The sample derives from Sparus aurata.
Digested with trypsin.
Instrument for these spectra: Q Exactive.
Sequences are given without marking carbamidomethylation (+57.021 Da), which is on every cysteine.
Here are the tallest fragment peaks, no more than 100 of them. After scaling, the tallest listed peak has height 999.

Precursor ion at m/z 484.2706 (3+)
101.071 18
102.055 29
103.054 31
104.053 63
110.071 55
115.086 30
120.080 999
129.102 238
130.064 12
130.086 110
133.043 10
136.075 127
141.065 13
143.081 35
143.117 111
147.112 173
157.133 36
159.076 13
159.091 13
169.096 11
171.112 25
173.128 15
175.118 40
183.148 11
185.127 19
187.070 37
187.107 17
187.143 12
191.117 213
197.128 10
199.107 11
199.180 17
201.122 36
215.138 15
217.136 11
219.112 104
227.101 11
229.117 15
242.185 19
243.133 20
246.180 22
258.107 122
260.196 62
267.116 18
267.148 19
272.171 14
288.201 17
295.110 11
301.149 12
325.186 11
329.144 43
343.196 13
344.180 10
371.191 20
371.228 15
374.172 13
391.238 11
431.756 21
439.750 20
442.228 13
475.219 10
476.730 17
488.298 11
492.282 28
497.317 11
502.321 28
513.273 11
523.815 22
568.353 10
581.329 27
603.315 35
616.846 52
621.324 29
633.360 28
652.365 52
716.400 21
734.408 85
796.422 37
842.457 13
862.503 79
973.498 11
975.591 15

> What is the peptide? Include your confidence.
FAADAIKLETMIK, 0.99

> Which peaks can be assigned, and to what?
102.055  immonium E
104.053  immonium M
115.086  int(AA-CO)
120.080  immonium F
129.102  y1-H2O
130.086  y1-NH3
143.081  int(AA)
147.112  y1
157.133  int(AI-CO)
159.076  int(AD-CO)
185.127  int(AI)
187.070  int(AD)
191.117  a2
215.138  int(LE-CO)
219.112  b2
242.185  y2-H2O
243.133  int(LE)
258.107  int(AAD)
260.196  y2
329.144  int(AADA)
344.180  int(LET)
371.191  int(ADAI)
371.228  int(KLE)
391.238  y3
431.756  y7 2+
475.219  int(LETM)
488.298  y8 2+
492.282  y4
523.815  y9 2+
581.329  y10 2+
603.315  y5-H2O
616.846  y11 2+
621.324  y5
652.365  y12 2+
716.400  y6-H2O
734.408  y6
862.503  y7
975.591  y8

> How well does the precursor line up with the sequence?
Since the calculated m/z is 484.2707, the error works out to -0.1 ppm.

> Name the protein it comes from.
Transaldolase (TALDO1, A0A671TRA6), residues 316 to 328.

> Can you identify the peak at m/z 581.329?
m/z 581.329 is assigned as y10 2+, that is, the last 10 residues (DAIKLETMIK), charge 2+.

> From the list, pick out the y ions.
y1, y2, y3, y4, y5, y6, y7, y8, y9, y10, y11 and y12.